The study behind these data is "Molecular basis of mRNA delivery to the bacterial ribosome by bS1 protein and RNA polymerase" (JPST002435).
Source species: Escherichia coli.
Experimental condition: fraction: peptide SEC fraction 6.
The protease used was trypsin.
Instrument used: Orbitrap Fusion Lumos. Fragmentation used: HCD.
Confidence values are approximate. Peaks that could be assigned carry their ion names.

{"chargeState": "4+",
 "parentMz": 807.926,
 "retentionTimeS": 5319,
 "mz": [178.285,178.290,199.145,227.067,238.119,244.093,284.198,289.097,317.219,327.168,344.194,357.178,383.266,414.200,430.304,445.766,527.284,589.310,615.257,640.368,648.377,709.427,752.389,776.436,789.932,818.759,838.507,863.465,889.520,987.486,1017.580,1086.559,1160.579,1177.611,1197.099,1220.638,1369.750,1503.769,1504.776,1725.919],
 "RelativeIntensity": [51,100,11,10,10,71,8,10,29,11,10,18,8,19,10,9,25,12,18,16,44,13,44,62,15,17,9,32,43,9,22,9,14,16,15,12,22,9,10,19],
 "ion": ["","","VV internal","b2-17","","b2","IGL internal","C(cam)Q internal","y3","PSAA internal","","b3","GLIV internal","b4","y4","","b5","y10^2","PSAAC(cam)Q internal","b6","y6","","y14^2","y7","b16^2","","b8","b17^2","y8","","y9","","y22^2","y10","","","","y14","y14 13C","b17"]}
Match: DQIGLIVVATTSATHAFPSAAC(cam)QIQSMLGIK (99%)
Chemical formula: C141H234N38O44S2; Theoretical neutral mass: 3227.6683 Da; Bond coverage: 16 of 30; Protein's organism: Escherichia coli; Order not fixed by the main ion series: D1-Q2, T10-A16, P18-A21, S26-M27, G29-K31